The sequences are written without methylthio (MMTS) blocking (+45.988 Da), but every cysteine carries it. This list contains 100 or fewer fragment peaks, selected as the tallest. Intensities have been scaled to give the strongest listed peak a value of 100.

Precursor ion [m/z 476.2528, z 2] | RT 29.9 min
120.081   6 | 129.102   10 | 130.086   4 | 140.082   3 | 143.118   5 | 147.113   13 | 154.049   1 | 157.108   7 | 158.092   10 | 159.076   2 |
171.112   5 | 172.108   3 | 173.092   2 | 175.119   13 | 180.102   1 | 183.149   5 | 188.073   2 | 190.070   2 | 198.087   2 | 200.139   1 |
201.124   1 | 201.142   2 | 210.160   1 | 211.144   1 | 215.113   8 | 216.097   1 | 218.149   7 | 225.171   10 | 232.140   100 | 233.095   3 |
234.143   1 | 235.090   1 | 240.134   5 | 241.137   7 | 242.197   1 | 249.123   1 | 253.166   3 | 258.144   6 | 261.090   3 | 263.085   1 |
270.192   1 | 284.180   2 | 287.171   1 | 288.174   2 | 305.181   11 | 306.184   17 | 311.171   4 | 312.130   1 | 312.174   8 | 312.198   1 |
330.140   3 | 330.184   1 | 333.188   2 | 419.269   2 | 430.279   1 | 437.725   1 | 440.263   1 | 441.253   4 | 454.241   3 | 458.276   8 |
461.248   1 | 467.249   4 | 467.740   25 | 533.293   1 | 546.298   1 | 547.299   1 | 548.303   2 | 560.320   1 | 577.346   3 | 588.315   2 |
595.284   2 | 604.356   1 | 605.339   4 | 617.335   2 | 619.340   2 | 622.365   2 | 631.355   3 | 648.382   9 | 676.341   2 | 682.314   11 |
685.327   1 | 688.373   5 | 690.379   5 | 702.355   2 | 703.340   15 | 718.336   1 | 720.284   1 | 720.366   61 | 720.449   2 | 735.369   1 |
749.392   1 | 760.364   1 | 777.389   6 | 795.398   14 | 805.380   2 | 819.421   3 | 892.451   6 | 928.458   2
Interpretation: RLSTFDGR - 99%
Modified residues: none
Explained intensity: 58%
Cleavages seen: 7 of 7
Protein's organism: Marchantia polymorpha
Precursor neutral mass: 950.491 Da
Fragment annotation:
- 120.081: immonium F
- 157.108: y1-H2O
- 158.092: y1-NH3
- 175.119: y1
- 201.124: internal-LS
- 215.113: y2-NH3
- 232.140: y2
- 242.197: a2
- 249.123: internal-TF
- 253.166: b2-NH3
- 270.192: b2
- 330.140: y3-NH3
- 430.279: a4
- 440.263: b4-H2O
- 458.276: b4
- 467.249: precursor-H2O++
- 467.740: precursor-NH3++
- 577.346: a5
- 588.315: b5-NH3
- 595.284: y5
- 605.339: b5
- 682.314: y6
- 702.355: b6-H2O
- 703.340: b6-NH3
- 720.366: b6
- 749.392: a7
- 760.364: b7-NH3
- 777.389: b7
- 795.398: y7
Apparently also in the isolation window: MEAANVTGR, charge 2, m/z 474.73; its peaks: b2 261.090, y3 333.188, y5 546.298, y6 617.335, y7 688.373

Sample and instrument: The sample material stems from Marchantia polymorpha. Proteolytic enzyme: trypsin. Precursors were fragmented using HCD; instrument: Orbitrap Exploris 480.